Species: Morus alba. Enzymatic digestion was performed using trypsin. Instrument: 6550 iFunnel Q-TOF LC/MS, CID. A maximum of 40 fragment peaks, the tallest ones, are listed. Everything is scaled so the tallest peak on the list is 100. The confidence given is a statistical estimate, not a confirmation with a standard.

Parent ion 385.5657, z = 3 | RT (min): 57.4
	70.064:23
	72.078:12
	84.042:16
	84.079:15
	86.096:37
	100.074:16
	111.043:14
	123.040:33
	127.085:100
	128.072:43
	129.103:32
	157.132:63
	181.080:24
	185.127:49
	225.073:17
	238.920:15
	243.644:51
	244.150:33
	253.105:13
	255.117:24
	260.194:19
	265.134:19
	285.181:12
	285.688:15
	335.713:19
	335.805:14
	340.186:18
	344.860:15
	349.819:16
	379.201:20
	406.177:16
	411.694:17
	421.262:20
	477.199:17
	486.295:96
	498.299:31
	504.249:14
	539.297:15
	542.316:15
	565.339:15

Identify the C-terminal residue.
Lysine (K)

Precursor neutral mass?
1153.675 Da, found by subtracting 1.00728 from the m/z and multiplying the difference by 3.

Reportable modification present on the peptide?
Yes, it carries carbamylation on K6.

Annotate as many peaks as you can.
70.064 [imm(P)], 84.079 [imm(K-NH3)], 86.096 [imm(L/I)], 129.103 [y1-H2O], 157.132 [a2], 185.127 [b2], 260.194 [y2], 340.186 [internal PEL], 421.262 [y7++], 486.295 [y4], 498.299 [b5], 542.316 [y9++]

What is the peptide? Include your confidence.
ALEALK(+43.01)PELK
Confidence: high

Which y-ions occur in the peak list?
y2, y4, y7 and y9.

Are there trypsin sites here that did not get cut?
No site was missed.

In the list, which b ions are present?
b2 and b5.

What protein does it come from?
Malate dehydrogenase (L484_015952, W9QNR6, Morus notabilis), residues 370 to 379.